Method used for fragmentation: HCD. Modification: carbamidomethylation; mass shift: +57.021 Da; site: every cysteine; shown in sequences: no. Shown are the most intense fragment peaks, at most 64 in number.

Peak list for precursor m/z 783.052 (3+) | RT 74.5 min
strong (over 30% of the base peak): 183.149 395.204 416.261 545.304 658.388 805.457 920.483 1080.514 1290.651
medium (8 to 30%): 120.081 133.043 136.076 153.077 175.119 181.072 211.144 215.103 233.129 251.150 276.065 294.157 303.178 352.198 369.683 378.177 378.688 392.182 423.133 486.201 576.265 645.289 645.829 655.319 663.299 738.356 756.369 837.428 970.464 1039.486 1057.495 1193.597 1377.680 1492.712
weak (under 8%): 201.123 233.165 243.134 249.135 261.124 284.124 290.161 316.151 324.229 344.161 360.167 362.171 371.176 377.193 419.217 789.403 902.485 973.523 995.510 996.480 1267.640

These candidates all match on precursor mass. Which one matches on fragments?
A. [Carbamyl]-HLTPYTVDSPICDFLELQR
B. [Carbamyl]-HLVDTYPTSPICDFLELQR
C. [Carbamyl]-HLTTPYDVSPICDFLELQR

A ([Carbamyl]-HLTPYTVDSPICDFLELQR). The b and y ions that match come to 22 for A, 17 for B and 20 for C.

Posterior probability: 99%
What each peak is: y1 at 175.119; y2 at 303.178; y3 at 416.261; y4 at 545.304; y5 at 658.388; y6 at 805.457; y7 at 920.483; y8 at 1080.514; y9 at 1193.597; y10 at 1290.651; y10++ at 645.829; y11 at 1377.680; y12 at 1492.712; b1 at 181.072; b2 at 294.157; b3 at 395.204; b5 at 655.319; b6 at 756.369; b6++ at 378.688; b8 at 970.464; b9 at 1057.495; b11 at 1267.640; b3-H2O at 377.193; b6-H2O at 738.356; b6-H2O++ at 369.683; b7-H2O at 837.428; b7-H2O++ at 419.217; b9-H2O at 1039.486; a1 at 153.077; int PI-CO at 183.149; int TV at 201.123; int PI at 211.144; int VD at 215.103; int PY-CO at 233.129; int LE at 243.134; int PY at 261.124; int CD at 276.065; int TVD at 316.151; int TPY-H2O at 344.161; int TPY at 362.171; int PIC at 371.176; int CDF at 423.133; int PICD at 486.201; int PYTVD at 576.265; int PYTVDS at 663.299; immonium F at 120.081; immonium C(cam) at 133.043; immonium Y at 136.076